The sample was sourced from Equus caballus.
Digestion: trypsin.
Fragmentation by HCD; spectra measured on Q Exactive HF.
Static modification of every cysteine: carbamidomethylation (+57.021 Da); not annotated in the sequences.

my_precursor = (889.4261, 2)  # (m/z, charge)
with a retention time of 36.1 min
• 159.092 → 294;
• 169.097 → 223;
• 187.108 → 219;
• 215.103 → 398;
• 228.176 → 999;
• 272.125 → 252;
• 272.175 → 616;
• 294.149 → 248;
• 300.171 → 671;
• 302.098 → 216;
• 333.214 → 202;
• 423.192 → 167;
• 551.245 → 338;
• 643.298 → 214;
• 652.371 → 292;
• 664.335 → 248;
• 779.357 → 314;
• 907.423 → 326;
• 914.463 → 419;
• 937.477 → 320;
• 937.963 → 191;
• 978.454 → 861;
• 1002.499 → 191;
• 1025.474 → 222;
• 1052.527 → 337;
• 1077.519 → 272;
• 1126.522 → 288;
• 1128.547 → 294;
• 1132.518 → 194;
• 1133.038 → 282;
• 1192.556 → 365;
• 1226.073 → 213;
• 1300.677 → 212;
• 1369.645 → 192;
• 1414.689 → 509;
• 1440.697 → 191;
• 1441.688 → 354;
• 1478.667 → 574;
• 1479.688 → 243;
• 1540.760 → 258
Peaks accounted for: 159.092 [imm W]; 187.108 [internal DV-CO]; 215.103 [internal DV]; 272.175 [a2]; 294.149 [y2]; 300.171 [b2]; 423.192 [y3]; 551.245 [y4]; 664.335 [y5]; 779.357 [y6]; 907.423 [y7]; 914.463 [y8-CH4SO]; 978.454 [y8]; 1077.519 [y9]; 1192.556 [y10]; 1414.689 [y13-CH4SO]; 1478.667 [y13]
ID: LWGTQDVAQDIQEM[Oxidation]K
ID confidence: confident
Could also be: -
Mods: oxidation on M14
Formula: C76H120N20O27S
Calculated mass: 1776.8353 Da
Explained intensity: 52%
Backbone bonds with an ion: 10 of 14
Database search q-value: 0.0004
Protein match: Solute carrier family 2, facilitated glucose transporter member 3 (SLC2A3, A0A9L0RYT5)
Location: 245-259
Organism: Equus caballus